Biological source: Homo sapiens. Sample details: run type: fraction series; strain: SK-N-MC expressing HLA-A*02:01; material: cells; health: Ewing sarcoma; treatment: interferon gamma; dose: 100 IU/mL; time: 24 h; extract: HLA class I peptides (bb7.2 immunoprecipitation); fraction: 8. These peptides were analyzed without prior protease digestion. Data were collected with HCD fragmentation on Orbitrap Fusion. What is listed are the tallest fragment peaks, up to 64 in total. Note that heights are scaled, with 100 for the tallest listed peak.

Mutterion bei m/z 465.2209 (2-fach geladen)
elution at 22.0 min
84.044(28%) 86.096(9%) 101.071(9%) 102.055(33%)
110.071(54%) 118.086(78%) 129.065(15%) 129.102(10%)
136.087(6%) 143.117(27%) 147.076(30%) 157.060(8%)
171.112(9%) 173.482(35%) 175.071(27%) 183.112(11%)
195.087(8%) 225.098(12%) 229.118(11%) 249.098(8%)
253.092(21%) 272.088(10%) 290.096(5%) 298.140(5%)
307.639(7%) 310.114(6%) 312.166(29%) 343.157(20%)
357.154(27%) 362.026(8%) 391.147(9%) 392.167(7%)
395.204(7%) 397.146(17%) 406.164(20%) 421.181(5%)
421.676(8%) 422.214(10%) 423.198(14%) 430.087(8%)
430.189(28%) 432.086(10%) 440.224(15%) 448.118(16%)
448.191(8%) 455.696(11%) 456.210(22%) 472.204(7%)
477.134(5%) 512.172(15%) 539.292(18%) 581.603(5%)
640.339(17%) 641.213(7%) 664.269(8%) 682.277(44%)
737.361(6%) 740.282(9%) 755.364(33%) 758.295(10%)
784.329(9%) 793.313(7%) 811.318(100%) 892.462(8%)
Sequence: SSDTVQHGV, probability 0.99
Molecular formula: C37H60N12O16; Calculated monoisotopic mass: 928.4250 Da; Precursor error: +2.4 ppm; Share of listed intensity explained: 39%; Protein match: COMM domain-containing protein 2 (COMMD2, Q86X83); Residues: 54-62; Protein's organism: Homo sapiens; Order not shown by the fragments: H7-G8
Fragment assignments: [(118.09, "y1"), (312.17, "y3"), (440.22, "y4"), (539.29, "y5"), (640.34, "y6"), (755.36, "y7"), (175.07, "b2"), (290.10, "b3"), (391.15, "b4"), (422.21, "y4-H2O"), (423.20, "y4-NH3"), (737.36, "y7-H2O"), (157.06, "b2-H2O"), (272.09, "b3-H2O"), (472.20, "b5-H2O"), (147.08, "a2"), (456.21, "prec-H2O²⁺"), (84.04, "imm(Q-NH3)"), (101.07, "imm(Q)"), (110.07, "imm(H)")]